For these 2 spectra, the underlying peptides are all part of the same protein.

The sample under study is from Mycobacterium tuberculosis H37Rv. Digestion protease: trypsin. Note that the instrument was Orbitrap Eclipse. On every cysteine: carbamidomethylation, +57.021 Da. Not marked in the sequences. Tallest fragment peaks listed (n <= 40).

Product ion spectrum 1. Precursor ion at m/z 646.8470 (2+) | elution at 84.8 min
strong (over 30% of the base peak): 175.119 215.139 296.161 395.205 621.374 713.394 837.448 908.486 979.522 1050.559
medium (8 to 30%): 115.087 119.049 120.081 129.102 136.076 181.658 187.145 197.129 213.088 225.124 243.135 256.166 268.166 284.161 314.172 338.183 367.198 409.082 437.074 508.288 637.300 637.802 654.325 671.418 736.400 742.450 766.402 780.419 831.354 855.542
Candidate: ELAAATDLIGYR (almost certain)
Fragment annotation:
imm. Y: 136.076
y1: 175.119
a2: 215.139
b2-H2O: 225.124
b2: 243.135
internal LAA: 256.166
b3-H2O: 296.161
b3: 314.172
y2: 338.183
b4-H2O: 367.198
y3: 395.205
y4: 508.288
y5: 621.374
y6: 736.400
y7: 837.448
y8: 908.486
y9: 979.522
y10: 1050.559

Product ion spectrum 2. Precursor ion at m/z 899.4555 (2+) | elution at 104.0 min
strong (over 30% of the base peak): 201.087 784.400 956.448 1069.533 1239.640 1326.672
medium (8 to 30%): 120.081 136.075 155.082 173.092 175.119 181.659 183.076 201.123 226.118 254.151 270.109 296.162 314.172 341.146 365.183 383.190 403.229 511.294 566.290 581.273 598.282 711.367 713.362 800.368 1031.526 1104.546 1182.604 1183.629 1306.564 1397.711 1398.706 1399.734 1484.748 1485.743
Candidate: EALSASGLLGDAFYVER (almost certain)
Fragment annotation:
imm. F: 120.081
imm. Y: 136.075
a2: 173.092
y1: 175.119
b2-H2O: 183.076
b2: 201.087
internal LS: 201.123
b3-H2O: 296.162
b3: 314.172
b4-H2O: 383.190
y3: 403.229
y4: 566.290
b7-H2O: 598.282
b8-H2O: 711.367
y5: 713.362
y6: 784.400
y8: 956.448
y9: 1069.533
y11: 1239.640
y12: 1326.672
y13: 1397.711
y13 isotope: 1398.706
y14: 1484.748
y14 isotope: 1485.743

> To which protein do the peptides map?
Cobalamin biosynthesis protein CobIJ (cobIJ, P9WGB3).

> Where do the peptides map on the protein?
EALSASGLLGDAFYVER (193-209), ELAAATDLIGYR (269-280).

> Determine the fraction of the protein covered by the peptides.
Covered: 29 of 508 residues = 6%.